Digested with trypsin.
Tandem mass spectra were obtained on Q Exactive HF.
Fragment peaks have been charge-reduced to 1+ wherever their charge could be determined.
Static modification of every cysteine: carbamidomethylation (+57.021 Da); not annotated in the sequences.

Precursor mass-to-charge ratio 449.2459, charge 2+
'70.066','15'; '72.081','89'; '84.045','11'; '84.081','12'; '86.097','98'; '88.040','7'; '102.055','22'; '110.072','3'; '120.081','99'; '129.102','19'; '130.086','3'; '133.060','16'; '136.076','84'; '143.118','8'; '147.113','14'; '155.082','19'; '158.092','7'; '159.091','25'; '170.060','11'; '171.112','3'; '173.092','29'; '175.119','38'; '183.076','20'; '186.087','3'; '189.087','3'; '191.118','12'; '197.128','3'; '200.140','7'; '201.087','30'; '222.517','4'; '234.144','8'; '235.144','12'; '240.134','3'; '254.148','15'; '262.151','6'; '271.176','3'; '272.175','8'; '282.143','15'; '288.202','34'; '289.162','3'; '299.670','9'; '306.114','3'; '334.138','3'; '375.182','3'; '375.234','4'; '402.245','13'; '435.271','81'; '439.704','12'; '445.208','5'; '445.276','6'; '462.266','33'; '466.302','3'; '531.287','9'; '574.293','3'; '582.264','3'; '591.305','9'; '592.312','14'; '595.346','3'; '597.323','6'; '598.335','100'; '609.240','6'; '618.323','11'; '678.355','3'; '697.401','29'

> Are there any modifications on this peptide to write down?
No.

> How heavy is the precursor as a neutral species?
896.477 Da, from (m/z − 1.00728) × 2.

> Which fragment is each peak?
mz,ion
598.335,y4
120.081,immonium F
86.097,immonium L/I
72.081,immonium V
136.076,immonium Y
435.271,y3
175.119,y1
288.202,y2
201.087,b2
173.092,a2
697.401,y5
102.055,a1
183.076,b2-H2O
282.143,b3-H2O
84.045,immonium E-H2O
299.670,y4(2+)
143.118,int AV-CO
158.092,y1-NH3
445.208,b4-H2O
271.176,y2-NH3
171.112,int AV

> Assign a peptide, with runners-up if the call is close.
{"EAVYFLR": "99%"}

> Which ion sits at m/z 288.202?
For m/z 288.202, the assignment is y2: the last 2 residues (LR), charge 1+.

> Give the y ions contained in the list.
y1, y2, y3, y4 and y5.

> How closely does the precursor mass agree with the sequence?
The error is +1.8 ppm, given a calculated m/z of 449.2451.

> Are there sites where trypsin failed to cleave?
Zero.